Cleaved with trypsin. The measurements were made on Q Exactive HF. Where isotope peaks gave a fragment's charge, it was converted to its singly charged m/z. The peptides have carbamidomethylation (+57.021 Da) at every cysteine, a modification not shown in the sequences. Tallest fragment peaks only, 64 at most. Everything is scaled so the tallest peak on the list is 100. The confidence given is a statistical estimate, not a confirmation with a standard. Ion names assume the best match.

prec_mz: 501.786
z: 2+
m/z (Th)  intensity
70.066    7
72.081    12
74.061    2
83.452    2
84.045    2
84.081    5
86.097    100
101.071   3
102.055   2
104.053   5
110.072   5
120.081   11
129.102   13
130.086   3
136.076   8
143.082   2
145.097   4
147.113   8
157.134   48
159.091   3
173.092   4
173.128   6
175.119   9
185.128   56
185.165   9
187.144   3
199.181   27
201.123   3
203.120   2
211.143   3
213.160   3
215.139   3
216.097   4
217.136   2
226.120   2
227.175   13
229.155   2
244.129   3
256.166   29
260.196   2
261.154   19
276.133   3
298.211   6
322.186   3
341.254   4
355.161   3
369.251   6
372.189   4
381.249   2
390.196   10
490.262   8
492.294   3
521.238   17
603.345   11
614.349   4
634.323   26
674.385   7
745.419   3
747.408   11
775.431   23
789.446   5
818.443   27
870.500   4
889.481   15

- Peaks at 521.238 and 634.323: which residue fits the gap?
  The gap equals 113.085 and corresponds to leucine or isoleucine (L/I), which has a residue mass of 113.084.

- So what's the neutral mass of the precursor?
  1001.557 Da, i.e. (m/z − 1.00728) × 2.

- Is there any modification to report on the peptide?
  Nope.

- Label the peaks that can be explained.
  - 86.097: imm L/I
- 185.128: b2
- 157.134: a2
- 256.166: b3
- 199.181: internal-LL-CO
- 818.443: y7
- 634.323: y5
- 261.154: y2
- 521.238: y4
- 889.481: y8
- 129.102: y1-H2O
- 227.175: internal-LL
- 747.408: y6
- 390.196: y3
- 147.113: y1
- 369.251: b4
- 298.211: internal-ALL
- 104.053: imm M
- 84.081: imm K-NH3
- 372.189: y3-H2O
- 341.254: a4
- 130.086: y1-NH3
- 244.129: y2-NH3
- 102.055: imm E
- 84.045: imm E-H2O
- 143.082: internal-AA

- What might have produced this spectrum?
  LAALLMENK
How sure: 99%